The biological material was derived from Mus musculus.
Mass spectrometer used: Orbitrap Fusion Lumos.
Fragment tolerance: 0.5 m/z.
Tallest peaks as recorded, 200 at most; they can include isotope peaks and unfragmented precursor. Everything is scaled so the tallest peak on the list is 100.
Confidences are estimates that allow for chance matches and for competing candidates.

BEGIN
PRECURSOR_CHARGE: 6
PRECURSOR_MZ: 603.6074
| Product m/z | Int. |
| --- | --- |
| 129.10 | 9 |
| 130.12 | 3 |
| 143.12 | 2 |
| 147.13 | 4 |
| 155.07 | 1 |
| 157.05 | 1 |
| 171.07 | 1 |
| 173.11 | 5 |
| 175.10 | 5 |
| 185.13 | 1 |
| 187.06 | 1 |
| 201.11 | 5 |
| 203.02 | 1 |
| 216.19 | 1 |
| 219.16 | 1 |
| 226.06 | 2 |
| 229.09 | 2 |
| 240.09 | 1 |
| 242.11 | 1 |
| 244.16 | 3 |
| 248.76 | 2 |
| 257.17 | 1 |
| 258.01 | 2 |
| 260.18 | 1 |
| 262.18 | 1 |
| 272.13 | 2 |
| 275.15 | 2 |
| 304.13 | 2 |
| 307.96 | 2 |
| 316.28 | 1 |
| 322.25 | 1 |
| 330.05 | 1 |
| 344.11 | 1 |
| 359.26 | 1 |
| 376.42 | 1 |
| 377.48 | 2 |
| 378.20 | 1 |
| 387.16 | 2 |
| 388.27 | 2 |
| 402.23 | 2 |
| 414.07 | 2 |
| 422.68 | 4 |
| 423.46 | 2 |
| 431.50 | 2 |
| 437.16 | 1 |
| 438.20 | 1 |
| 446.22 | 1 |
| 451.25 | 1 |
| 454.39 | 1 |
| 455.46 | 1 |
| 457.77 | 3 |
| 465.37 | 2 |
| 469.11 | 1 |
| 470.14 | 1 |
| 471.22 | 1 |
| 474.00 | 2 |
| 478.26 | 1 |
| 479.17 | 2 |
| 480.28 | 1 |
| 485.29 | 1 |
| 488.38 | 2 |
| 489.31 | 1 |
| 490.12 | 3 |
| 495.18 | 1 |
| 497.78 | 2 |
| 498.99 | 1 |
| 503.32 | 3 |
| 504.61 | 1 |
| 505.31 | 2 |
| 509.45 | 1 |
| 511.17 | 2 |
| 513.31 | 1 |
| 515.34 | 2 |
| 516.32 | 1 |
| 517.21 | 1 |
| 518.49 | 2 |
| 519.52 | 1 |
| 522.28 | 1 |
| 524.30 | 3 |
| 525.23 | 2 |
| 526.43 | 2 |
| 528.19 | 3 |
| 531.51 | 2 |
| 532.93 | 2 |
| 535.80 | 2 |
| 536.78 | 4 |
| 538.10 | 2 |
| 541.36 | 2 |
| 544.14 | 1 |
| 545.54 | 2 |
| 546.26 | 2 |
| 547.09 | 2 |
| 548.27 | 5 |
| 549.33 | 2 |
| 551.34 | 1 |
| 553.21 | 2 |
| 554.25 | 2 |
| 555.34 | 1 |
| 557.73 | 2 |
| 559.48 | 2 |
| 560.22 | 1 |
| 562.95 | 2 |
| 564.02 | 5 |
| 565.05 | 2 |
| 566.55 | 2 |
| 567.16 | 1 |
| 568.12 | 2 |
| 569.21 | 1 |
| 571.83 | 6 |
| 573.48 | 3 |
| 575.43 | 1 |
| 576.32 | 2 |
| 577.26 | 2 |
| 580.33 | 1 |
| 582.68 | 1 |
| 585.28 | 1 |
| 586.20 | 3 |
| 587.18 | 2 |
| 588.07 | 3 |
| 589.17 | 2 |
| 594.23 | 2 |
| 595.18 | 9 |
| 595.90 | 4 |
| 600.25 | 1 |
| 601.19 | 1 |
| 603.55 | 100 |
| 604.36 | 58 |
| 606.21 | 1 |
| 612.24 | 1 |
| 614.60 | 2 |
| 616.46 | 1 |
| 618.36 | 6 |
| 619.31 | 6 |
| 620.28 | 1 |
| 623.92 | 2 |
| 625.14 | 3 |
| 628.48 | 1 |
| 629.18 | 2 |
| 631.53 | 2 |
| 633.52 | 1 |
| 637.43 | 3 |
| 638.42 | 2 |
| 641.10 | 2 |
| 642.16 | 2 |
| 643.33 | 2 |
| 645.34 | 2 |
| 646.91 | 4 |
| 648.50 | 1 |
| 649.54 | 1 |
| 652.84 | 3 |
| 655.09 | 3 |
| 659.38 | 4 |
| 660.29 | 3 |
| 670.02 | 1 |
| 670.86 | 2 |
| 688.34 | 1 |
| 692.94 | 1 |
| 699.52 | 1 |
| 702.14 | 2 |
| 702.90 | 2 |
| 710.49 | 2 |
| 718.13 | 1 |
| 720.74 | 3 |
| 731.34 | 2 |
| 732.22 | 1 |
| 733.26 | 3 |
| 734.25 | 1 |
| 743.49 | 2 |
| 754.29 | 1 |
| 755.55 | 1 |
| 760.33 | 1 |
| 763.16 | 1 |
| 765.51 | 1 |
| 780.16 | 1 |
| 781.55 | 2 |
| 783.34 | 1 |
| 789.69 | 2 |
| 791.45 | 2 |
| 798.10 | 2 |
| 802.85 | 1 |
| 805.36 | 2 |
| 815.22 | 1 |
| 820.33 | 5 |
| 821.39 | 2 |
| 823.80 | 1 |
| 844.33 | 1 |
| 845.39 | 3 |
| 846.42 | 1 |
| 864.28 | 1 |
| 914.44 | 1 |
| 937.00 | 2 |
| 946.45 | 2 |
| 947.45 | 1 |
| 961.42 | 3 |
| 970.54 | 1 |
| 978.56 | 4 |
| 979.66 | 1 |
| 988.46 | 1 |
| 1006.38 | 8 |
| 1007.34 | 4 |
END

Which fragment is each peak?
147.13 (y1), 275.15 (y2), 388.27 (y3), 503.32 (y4), 618.36 (y5), 731.34 (y6), 845.39 (y7), 946.45 (y8), 258.01 (b2), 129.10 (y1-H2O), 732.22 (y6 13C), 846.42 (y7 13C), 947.45 (y8 13C)

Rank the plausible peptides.
EQHQHSDLDSNQTHSAGTM(+15.99)TSSSSTTNIDDLKK (0.99)